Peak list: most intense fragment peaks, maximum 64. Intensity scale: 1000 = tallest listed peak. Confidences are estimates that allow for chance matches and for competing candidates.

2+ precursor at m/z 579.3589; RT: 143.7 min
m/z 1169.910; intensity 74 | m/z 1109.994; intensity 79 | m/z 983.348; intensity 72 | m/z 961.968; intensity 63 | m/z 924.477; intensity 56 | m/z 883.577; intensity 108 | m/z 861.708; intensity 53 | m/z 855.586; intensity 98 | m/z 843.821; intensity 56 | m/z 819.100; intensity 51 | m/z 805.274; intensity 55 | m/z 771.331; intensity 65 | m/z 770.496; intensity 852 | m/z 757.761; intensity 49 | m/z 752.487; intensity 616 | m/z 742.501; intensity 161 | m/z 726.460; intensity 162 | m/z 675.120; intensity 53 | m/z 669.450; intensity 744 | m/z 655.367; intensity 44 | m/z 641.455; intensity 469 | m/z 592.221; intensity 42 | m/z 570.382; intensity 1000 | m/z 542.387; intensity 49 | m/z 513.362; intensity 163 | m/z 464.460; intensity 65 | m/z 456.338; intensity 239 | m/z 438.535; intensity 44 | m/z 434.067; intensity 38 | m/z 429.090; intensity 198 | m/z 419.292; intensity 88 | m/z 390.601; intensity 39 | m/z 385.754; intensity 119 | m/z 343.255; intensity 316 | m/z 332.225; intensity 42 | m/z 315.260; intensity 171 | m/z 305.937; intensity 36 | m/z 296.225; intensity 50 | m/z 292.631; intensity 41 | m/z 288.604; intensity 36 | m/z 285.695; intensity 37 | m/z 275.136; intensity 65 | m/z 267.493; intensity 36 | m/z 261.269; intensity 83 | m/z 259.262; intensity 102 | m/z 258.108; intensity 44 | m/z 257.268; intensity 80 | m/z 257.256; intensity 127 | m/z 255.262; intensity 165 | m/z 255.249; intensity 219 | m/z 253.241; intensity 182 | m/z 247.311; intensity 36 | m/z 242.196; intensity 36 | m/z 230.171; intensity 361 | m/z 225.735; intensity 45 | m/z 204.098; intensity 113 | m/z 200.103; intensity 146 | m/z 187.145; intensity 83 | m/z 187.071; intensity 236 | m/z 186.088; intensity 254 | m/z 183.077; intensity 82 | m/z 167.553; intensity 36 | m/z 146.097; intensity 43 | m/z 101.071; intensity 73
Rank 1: (+229.16)-LLGGVTIAQG (99%)
Explained intensity: 67% | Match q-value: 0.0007 | Precursor neutral mass: 1156.703 Da | Order not fixed by the main ion series: Q9-G10
Annotated peaks: 101.071 [Q immonium]; 186.088 [y2-H2O]; 187.071 [y2-NH3]; 200.103 [int(AQ)]; 204.098 [y2]; 230.171 [cleaved tag]; 258.108 [y3-NH3]; 275.136 [y3]; 315.260 [a1]; 343.255 [b1]; 456.338 [b2]; 513.362 [b3]; 542.387 [a4]; 570.382 [b4]; 641.455 [a5]; 669.450 [b5]; 742.501 [a6]; 752.487 [b6-H2O]; 770.496 [b6]; 855.586 [a7]; 883.577 [b7]

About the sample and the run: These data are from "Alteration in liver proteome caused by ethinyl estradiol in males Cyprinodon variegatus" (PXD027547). The sample was taken from Cyprinodon variegatus. Conditions of this sample: run type: fraction series; material: liver; sex: male; TMT mix: 5 ethinyl estradiol 100 ng/L pools and 5 solvent control (DMSO) pools; time: 7 days exposure. Cleavage enzyme: trypsin. Instrument | LTQ Orbitrap Elite.